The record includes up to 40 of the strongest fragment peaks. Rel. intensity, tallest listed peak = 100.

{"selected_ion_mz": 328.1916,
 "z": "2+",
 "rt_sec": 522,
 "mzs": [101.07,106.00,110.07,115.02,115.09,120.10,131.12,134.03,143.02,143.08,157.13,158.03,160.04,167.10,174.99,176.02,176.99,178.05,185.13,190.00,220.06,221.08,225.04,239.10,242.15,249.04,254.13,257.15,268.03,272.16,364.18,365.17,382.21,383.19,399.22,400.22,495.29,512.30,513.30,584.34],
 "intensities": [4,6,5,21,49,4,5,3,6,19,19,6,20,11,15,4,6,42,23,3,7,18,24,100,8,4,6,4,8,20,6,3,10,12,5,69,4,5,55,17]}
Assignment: AALAGSR[Label:13C(6)15N(4)] (0.99)
Modified residues: a heavy SILAC label on R7 | Formula: C20[13C]6H48N6[15N]4O9 | Mass error: -0.3 ppm | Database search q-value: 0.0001 | Protein: NEDD4-binding protein 3 (N4BP3, O15049) | Protein positions: 31-37 | Precursor neutral mass: 654.369 Da | Stretches of unproven order: A4-G5
Explained peaks: a2 at 115.09, b2 at 143.08, y1 at 185.13, int LAG at 242.15, y5++ at 257.15, y2 at 272.16, y4-H2O at 382.21, y4-NH3 at 383.19, y4 at 400.22, y5-H2O at 495.29, y5 at 513.30, y6 at 584.34

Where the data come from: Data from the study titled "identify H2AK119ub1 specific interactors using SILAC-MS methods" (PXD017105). The sample originates from Homo sapiens. Sample details: strain: HEK293T; material: nuclear extract pull-down; extract: mononucleosome pull-down, in-gel digest; bait: H2AK119ub1 mononucleosome and unmodified H2A mononucleosome mixed. Digestion was done with trypsin. Fragment spectra were generated by HCD and measured on Q Exactive.